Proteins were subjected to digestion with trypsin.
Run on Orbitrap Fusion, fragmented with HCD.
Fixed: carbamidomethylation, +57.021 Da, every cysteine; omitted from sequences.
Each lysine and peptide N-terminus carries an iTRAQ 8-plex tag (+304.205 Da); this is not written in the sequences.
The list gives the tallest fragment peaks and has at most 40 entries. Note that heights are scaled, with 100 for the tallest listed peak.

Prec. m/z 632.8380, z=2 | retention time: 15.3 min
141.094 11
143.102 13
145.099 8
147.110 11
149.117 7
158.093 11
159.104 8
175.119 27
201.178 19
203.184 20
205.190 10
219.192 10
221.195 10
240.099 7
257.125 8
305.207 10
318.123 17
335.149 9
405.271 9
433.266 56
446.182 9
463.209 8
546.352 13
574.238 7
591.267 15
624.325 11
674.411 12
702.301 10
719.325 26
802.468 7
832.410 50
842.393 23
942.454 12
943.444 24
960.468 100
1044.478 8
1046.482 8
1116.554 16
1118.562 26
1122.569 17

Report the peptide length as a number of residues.
7 residues.

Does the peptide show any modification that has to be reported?
No modifications to list.

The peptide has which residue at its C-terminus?
Arginine, i.e. R.

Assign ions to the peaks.
175.119 y1, 335.149 y2, 463.209 y3, 591.267 y4, 719.325 y5, 832.410 y6, 433.266 b1, 546.352 b2, 674.411 b3, 802.468 b4, 158.093 y1-NH3, 318.123 y2-NH3, 446.182 y3-NH3, 574.238 y4-NH3, 702.301 y5-NH3, 405.271 a1, 624.325 p-NH3^2, 257.125 internal QQ

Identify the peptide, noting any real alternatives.
QLQQQCR (very high, 99%)

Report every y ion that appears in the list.
y1, y2, y3, y4, y5 and y6.

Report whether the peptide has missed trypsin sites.
No missed cleavages.

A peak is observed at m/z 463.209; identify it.
The peak at m/z 463.209 is assigned to y3, which represents the last 3 residues (QCR), charge 1+.